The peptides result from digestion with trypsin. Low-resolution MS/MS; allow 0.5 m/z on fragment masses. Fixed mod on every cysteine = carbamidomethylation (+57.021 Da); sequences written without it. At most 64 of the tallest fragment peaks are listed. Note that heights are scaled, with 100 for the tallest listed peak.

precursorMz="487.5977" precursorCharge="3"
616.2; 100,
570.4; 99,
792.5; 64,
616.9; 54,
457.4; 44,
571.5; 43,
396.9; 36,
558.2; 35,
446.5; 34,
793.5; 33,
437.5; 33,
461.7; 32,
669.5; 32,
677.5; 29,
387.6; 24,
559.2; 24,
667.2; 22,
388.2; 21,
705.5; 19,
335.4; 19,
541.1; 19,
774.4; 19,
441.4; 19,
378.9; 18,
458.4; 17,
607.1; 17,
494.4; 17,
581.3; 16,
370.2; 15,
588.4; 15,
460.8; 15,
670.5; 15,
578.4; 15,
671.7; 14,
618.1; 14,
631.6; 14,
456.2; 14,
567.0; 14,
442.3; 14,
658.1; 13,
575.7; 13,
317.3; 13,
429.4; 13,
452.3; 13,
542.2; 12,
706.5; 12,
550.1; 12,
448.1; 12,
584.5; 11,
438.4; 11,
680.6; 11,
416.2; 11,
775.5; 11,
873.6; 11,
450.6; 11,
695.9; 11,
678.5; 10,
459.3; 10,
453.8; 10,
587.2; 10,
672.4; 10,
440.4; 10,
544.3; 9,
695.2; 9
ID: KGGAE(me)IVSFTYFK (confidence 55%); or K(me)GGAEIVSFTYFK (confidence 35%); or another sequence or form (confidence 10%)
The fragments leave the site open.
Peak annotations, assuming the first: 335.4 [b7²⁺] | 378.9 [b8²⁺] | 396.9 [y6²⁺] | 446.5 [y7²⁺] | 452.3 [b9²⁺] | 457.4 [y3 or b5] | 558.2 [y4] | 570.4 [b6] | 571.5 [b6 iso1] | 584.5 [b11²⁺] | 658.1 [b12²⁺ or y12-H2O²⁺] | 667.2 [y12²⁺] | 669.5 [b7] | 670.5 [b7 iso1] | 705.5 [y5] | 792.5 [y6] | 793.5 [y6 iso1]